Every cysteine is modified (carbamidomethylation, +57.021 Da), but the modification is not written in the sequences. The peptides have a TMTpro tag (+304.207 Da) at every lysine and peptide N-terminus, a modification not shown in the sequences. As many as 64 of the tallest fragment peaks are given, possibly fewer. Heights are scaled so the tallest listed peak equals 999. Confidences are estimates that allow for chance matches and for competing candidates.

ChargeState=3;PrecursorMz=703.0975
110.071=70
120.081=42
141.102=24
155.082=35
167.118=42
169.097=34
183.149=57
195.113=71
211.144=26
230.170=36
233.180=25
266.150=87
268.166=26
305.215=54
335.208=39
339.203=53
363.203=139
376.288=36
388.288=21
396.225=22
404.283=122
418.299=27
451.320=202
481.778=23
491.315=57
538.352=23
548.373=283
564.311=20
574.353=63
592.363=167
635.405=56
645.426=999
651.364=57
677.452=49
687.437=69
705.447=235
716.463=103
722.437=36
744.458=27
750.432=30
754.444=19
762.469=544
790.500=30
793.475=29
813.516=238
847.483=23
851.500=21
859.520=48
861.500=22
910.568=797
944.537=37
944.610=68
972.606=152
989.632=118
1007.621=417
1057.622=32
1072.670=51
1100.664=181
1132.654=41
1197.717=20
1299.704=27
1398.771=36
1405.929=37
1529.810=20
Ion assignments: 451.320 y1 +K, 548.373 y2 +P, 645.426 y3 +P, 716.463 y4 +A, 813.516 y5 +P, 910.568 y6 +P, 1007.621 y7 +P, 404.283 b1 +V, 491.315 b2 +S, 592.363 b3 +T, 705.447 b4 +L, 762.469 b5 +G, 859.520 b6 +P, 972.606 b7 +L, 1100.664 b8 +Q, 1197.717 b9 +P, 574.353 b3-H2O, 687.437 b4-H2O, 744.458 b5-H2O, 376.288 a1, 677.452 a4, 944.610 a7, 1072.670 a8, 141.102 internal PA-CO, 155.082 internal GP, 167.118 internal PP-CO, 169.097 internal PA, 183.149 internal PL-CO, 195.113 internal PP, 211.144 internal PL, 266.150 internal PPA, 268.166 internal LGP, 339.203 internal PLQ, 363.203 internal PPPA, 396.225 internal GPLQ, 305.215 whole tag
Candidate sequences:
* VSTLGPLQPPPAPPK (very high, 99%)
Precursor mass error: +0.4 ppm
Intensity explained: 85%
Bonds covered: 14 of 14
Neutral mass: 2106.271 Da

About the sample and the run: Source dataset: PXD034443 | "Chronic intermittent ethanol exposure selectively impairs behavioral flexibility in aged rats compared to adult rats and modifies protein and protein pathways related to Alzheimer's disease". Species: Rattus norvegicus. Conditions of this sample: material: hippocampus; time: aged (70 weeks old at start); tmt mix: ethanol gavage and water gavage rats; fraction: 15. Proteolysis: trypsin. The instrument in this experiment was Q Exactive HF.